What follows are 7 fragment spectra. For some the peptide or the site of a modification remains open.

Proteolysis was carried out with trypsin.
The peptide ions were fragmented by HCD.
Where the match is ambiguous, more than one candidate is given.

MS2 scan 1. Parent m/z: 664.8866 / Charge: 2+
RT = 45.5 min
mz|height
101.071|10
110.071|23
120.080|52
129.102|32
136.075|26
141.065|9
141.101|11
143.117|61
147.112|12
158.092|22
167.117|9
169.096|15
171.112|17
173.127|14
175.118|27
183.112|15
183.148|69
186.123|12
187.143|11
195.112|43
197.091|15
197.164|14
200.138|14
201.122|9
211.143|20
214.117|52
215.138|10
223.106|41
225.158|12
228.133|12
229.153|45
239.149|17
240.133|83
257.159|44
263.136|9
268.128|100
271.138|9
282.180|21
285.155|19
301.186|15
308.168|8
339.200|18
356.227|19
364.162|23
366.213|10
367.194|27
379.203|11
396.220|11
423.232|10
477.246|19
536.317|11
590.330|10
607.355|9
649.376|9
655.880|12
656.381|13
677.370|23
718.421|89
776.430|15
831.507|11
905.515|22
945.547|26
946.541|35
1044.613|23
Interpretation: none found

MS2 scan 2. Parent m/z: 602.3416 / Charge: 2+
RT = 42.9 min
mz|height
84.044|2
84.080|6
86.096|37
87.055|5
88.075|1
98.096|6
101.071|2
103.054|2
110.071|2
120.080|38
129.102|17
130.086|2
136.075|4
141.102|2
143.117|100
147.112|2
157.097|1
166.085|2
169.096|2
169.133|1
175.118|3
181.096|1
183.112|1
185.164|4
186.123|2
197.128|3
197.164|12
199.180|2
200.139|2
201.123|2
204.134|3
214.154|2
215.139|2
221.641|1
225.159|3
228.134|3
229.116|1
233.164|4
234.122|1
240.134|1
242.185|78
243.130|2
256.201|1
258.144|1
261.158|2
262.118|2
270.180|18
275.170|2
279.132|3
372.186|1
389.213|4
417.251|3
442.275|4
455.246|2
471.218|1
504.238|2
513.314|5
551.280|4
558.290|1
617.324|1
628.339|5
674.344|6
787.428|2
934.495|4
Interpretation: (cam)-LVFLGLDNAGK
Assignment confidence: likely
Fragment matches: 143.117 is a1, 242.185 is a2, 120.080 is immonium F, 86.096 is immonium L/I, 270.180 is b2, 129.102 is y1-H2O, 674.344 is y7, 84.080 is immonium K-NH3, 87.055 is immonium N, 233.164 is internal-FL-CO, 934.495 is y9, 389.213 is y4, 417.251 is b3, 204.134 is y2, 787.428 is y8, 504.238 is y5, 275.170 is y3, 147.112 is y1, 130.086 is y1-NH3, 201.123 is internal-LD-CO, 261.158 is internal-FL, 186.123 is y2-H2O, 229.116 is internal-LD, 617.324 is y6, 372.186 is y4-NH3, 258.144 is y3-NH3

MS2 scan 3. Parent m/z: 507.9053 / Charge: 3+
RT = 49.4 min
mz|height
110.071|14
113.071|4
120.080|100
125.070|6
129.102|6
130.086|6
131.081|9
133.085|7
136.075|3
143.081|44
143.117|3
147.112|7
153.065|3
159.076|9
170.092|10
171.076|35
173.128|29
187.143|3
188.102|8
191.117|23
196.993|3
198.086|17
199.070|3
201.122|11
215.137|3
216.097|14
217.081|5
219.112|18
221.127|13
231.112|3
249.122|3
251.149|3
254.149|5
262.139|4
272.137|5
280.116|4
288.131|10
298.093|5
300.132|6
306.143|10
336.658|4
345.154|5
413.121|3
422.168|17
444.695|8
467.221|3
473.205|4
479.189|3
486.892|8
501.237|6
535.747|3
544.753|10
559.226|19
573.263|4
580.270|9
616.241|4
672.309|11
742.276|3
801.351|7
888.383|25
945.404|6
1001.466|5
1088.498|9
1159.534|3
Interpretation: not identified

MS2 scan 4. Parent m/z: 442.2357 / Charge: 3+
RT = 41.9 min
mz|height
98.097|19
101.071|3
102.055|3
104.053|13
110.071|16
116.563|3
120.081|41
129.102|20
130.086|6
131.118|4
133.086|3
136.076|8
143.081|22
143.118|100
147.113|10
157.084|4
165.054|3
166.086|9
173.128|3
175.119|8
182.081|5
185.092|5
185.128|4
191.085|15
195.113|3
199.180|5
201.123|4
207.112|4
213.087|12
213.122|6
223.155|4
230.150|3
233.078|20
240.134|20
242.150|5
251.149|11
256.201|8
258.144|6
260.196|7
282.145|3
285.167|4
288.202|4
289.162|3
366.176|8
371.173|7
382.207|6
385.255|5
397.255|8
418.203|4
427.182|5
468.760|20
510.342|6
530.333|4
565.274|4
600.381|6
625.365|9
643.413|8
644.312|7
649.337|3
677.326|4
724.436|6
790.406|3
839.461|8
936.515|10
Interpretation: (cam)-ISMPDVDLHIK
Assignment confidence: long shot
Alternative assignments: (cam)-ISMPDVDLHLK [long shot]
These differ only by I and L, which have the same mass.
Fragment matches, taking the likeliest candidate: 143.118 is a1, 468.760 is y8++, 240.134 is b2-H2O, 129.102 is y1-H2O, 110.071 is immonium H, 104.053 is immonium M, 213.087 is internal-PD, 251.149 is internal-LH, 936.515 is y8, 147.113 is y1, 625.365 is y5, 366.176 is internal-DLH, 839.461 is y7, 397.255 is y3, 371.173 is b3-H2O, 260.196 is y2, 510.342 is y4, 258.144 is b2, 130.086 is y1-NH3, 724.436 is y6, 427.182 is internal-PDVD, 185.092 is internal-PD-CO, 223.155 is internal-LH-CO, 677.326 is internal-PDVDLH, 230.150 is a2

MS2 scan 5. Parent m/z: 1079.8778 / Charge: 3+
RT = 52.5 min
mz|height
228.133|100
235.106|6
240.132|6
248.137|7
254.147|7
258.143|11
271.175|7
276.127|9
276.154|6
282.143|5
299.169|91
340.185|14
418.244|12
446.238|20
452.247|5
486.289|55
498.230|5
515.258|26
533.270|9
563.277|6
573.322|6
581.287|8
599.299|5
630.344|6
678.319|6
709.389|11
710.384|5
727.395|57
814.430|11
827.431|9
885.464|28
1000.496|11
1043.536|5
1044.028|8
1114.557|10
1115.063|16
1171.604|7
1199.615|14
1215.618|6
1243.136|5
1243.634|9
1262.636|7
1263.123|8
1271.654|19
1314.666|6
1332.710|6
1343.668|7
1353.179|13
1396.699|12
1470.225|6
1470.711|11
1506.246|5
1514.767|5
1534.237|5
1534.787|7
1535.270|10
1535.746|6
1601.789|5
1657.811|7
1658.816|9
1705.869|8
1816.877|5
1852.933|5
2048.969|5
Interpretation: (cam)-IGAFSYGSGLAASFFSFRVSKDASPGSPLEK
Assignment confidence: very likely
Molecular formula: C148H221N37O45
Order not shown by the fragments: G9-L10, S13-V19, S20-K21, P28-L29, E30-K31
Fragment matches: 228.133 is b2, 299.169 is b3, 727.395 is y7, 486.289 is y4, 885.464 is y9, 515.258 is b5-H2O, 446.238 is b4, 1271.654 is y25++, 1115.063 is y21++ 13C, 1199.615 is y23++, 340.185 is internal-PLE, 1353.179 is y26++, 1396.699 is y27++, 418.244 is a4, 814.430 is y8, 258.143 is y2-H2O, 709.389 is y7-H2O, 1000.496 is y10, 1114.557 is y21++, 1243.634 is y24++ 13C, 533.270 is b5, 581.287 is internal-PGSPLE, 1263.123 is y25-NH3++, 271.175 is a3, 1262.636 is y25-H2O++, 276.154 is y2, 573.322 is y5, 1215.618 is y12, 1470.225 is y28++, 678.319 is b6-H2O, 630.344 is y6, 235.106 is internal-FS, 452.247 is internal-PGSPL, 1043.536 is y19++, 1534.237 is y30++, 599.299 is y12-H2O++, 1243.136 is y24++

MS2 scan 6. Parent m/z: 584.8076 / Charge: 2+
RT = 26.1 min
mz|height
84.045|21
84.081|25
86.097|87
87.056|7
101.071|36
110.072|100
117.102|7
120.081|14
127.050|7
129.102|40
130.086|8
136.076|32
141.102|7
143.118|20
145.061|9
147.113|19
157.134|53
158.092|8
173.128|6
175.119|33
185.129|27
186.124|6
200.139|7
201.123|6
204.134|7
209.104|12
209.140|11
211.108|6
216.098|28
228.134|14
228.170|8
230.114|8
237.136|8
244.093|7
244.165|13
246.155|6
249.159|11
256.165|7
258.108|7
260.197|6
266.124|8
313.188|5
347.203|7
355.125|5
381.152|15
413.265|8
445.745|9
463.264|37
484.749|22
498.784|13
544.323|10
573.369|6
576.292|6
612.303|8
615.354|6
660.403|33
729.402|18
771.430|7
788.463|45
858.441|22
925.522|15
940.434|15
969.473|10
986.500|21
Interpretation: (cam)-DAHQSLLATR
Assignment confidence: likely
Alternative assignments: D(cam)AHQSLLATR [long shot]
Positional isomers that this scan does not fully resolve.
Fragment matches, taking the likeliest candidate: 110.072 is immonium H, 86.097 is immonium L/I, 157.134 is internal-LA-CO, 788.463 is y7, 463.264 is y8++, 101.071 is immonium Q, 175.119 is y1, 660.403 is y6, 216.098 is a2, 185.129 is internal-LA, 84.045 is immonium Q-NH3, 925.522 is y8, 381.152 is b3, 498.784 is y9++, 209.104 is internal-AH, 145.061 is a1, 158.092 is y1-NH3, 266.124 is internal-HQ, 771.430 is y7-NH3, 244.093 is b2, 347.203 is y3, 573.369 is y5, 201.123 is internal-SL, 173.128 is internal-SL-CO, 576.292 is precursor-NH3++

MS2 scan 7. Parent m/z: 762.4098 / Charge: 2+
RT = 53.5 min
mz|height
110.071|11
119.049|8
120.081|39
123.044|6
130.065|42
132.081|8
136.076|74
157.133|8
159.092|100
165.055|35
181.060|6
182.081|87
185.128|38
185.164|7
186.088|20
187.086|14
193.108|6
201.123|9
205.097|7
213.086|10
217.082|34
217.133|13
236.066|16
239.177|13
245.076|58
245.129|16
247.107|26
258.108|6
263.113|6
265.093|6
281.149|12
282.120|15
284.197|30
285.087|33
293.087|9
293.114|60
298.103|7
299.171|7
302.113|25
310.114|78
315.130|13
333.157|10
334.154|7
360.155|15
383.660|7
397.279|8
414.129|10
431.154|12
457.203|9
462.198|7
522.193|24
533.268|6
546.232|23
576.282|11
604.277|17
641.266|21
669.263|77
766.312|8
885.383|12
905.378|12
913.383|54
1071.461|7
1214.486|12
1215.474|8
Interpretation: IAVIGQSLFGQEVY
Assignment confidence: likely
Fragment matches: 182.081 is y1, 136.076 is immonium Y, 120.081 is immonium F, 185.128 is b2, 284.197 is b3, 315.130 is internal-GQE, 281.149 is y2, 333.157 is internal-FGQ, 157.133 is a2, 397.279 is b4, 299.171 is internal-IGQ, 462.198 is internal-FGQE